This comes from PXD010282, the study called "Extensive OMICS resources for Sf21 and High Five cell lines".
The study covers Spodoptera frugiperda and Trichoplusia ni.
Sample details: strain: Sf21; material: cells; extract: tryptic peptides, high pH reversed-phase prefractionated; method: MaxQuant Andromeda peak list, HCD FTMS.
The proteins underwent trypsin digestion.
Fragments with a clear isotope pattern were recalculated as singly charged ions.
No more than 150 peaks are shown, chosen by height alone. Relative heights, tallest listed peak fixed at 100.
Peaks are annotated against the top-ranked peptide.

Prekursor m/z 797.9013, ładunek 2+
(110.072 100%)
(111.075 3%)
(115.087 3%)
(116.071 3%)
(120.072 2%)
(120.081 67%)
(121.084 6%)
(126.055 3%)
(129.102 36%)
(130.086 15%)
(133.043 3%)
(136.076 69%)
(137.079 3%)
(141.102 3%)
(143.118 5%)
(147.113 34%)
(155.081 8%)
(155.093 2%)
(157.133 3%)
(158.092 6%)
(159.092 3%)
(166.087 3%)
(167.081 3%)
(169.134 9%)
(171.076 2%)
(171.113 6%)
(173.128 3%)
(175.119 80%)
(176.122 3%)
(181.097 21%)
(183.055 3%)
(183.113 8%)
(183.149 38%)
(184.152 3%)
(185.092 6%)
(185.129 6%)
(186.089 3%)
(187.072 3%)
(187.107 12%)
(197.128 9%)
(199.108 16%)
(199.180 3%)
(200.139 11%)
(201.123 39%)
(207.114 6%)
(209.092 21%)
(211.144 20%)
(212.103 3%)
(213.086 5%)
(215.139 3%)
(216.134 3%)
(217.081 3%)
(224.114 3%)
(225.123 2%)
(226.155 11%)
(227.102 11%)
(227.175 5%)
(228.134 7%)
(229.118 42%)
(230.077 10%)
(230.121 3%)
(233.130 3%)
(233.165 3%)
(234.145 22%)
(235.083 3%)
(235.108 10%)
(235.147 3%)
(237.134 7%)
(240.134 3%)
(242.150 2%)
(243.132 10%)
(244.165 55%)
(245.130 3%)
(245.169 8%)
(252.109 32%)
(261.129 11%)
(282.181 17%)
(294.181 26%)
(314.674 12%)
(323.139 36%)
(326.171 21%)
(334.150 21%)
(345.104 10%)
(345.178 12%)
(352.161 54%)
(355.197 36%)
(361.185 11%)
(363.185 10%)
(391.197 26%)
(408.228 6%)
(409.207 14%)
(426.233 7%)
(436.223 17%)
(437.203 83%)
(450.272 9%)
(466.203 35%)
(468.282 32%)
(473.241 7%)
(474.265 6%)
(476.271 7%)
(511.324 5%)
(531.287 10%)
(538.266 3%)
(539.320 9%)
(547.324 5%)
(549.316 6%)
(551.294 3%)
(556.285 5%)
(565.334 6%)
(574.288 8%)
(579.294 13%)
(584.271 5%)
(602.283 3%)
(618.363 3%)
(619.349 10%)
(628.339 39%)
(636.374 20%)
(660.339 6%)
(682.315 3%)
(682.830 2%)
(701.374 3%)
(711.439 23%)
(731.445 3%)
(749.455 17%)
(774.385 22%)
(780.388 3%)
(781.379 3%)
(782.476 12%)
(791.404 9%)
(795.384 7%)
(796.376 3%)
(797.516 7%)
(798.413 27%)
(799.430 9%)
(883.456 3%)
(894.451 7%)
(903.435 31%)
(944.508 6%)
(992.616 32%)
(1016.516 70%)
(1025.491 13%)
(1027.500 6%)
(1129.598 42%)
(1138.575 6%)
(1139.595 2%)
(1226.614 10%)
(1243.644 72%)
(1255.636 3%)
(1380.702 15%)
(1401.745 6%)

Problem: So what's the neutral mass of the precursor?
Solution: A neutral mass of 1593.788 Da follows from (m/z − 1.00728) × 2.

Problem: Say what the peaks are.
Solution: 175.119 [y1 +R], 361.185 [y3 +AD], 474.265 [y4 +I], 660.339 [y5 +W], 774.385 [y6 +N], 903.435 [y7 +E], 1016.516 [y8 +I], 1129.598 [y9 +I], 1243.644 [y10 +N], 1380.702 [y11 +H], 352.161 [b3 +DVH], 466.203 [b4 +N], 579.294 [b5 +I], 158.092 [y1-NH3], 1226.614 [y10-NH3], 334.150 [b3-H2O], 187.107 [a2], 551.294 [a5], 110.072 [imm(H)], 159.092 [imm(W)], 111.075 [imm(H) 13C], 176.122 [y1 13C]

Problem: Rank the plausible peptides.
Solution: DVHNIIENWIADR (almost certain)

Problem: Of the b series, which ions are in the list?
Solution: b3, b4 and b5.

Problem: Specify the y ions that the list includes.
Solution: y1, y3, y4, y5, y6, y7, y8, y9, y10 and y11.